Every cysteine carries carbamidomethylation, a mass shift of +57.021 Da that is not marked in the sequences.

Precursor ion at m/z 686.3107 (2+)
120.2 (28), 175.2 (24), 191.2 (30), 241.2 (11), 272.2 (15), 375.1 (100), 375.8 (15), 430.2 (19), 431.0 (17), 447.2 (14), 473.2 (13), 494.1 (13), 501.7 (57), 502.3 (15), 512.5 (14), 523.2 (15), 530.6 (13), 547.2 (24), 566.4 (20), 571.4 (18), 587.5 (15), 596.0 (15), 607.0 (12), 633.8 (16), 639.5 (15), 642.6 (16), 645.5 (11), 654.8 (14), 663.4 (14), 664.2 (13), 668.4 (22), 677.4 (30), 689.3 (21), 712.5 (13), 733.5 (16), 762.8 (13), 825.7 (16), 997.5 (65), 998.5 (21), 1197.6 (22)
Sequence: [-17.0265]-QEELRGEGDAER (99%)
Modifications: cyclisation to pyroglutamate on the N-terminus; Molecular formula: C54H86N18O24; Error: +0.4 ppm; Bond coverage: 6 of 11; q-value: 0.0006
Explained peaks: y1 (175.2), y3 (375.1), y5 (547.2), y7 (733.5), y9²⁺ (501.7), y10²⁺ (566.4), b2 (241.2), b5 (639.5), b9 (997.5), b11 (1197.6), a6 (668.4), prec-H2O²⁺ (677.4), b9 13C (998.5)

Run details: The sample originates from Methylorubrum extorquens PA1. Sample conditions: strain: PA1; material: bacterial cells. Proteins were cut into peptides with trypsin. Note that the data were acquired on Orbitrap Fusion with HCD fragmentation. MS2 resolution: low (0.5 m/z tolerance).